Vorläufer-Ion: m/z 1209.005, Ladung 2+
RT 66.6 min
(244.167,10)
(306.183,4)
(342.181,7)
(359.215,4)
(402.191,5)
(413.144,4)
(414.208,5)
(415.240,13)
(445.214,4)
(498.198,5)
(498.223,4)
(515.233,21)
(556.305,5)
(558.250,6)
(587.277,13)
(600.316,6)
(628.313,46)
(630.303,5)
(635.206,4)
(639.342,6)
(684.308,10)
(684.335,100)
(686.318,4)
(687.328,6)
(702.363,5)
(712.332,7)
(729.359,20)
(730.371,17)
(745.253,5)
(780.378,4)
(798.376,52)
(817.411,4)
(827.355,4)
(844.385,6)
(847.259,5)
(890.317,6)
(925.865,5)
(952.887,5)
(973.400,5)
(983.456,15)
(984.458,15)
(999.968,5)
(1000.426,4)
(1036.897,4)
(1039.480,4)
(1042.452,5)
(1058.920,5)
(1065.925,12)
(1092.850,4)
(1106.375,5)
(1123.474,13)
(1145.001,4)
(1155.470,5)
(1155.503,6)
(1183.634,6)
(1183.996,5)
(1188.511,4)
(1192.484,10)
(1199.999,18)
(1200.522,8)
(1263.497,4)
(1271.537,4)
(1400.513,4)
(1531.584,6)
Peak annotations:
- 244.167: y2
- 498.198: b4-NH3
- 515.233: b4
- 587.277: y6
- 600.316: a5
- 628.313: b5
- 684.335: y7
- 712.332: b6-NH3
- 729.359: b6
- 780.378: y8-H2O
- 798.376: y8
- 827.355: b7-NH3
- 844.385: b7
- 983.456: y11
- 984.458: y11 M+1
- 1000.426: b8-H2O
- 1065.925: y21++
- 1155.503: y13
- 1199.999: precursor-H2O++
- 1531.584: b14-NH3
Ranked matches: {"(ac)-MLNNLTDC(pam)EDGDGGANPGDGNPK": "high"}
Monoisotopic mass: 2415.9907 Da | Explained intensity: 60% | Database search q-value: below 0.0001 | Organism: Homo sapiens

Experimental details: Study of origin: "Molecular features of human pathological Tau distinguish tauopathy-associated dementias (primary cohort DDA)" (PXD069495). The sample was taken from Homo sapiens. The proteins underwent trypsin digestion. Instrument of acquisition: timsTOF Pro.